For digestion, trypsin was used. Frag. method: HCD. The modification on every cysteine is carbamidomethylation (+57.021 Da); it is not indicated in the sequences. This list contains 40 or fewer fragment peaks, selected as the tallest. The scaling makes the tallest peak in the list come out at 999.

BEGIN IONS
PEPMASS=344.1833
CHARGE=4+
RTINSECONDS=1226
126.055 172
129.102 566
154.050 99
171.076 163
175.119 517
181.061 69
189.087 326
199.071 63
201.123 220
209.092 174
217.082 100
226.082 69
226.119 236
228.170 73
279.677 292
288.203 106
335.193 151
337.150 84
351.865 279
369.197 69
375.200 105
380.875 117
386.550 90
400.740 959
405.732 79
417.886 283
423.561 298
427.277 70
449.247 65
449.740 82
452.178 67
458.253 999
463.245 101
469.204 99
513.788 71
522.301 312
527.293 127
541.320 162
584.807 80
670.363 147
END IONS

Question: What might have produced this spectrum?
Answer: SENKDIENLRR [almost certain, 99%]

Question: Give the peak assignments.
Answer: 458.253 is y7 2+, 400.740 is y6 2+, 175.119 is y1, 189.087 is a2, 522.301 is y8 2+, 279.677 is y4 2+, 541.320 is y4-NH3, 335.193 is y5-H2O 2+, 670.363 is y5-NH3, 217.082 is b2, 386.550 is y9 3+, 449.740 is y7-NH3 2+, 513.788 is y8-NH3 2+, 427.277 is y3-NH3, 449.247 is y7-H2O 2+, 199.071 is b2-H2O

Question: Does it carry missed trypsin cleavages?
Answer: The sequence shows 2: after K4 and R10.

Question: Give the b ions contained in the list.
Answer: b2.

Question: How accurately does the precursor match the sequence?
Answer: Computed m/z 344.1837, giving -1.3 ppm error.

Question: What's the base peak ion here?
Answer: m/z 458.253: y7 2+, the last 7 residues (DIENLRR), charge 2+.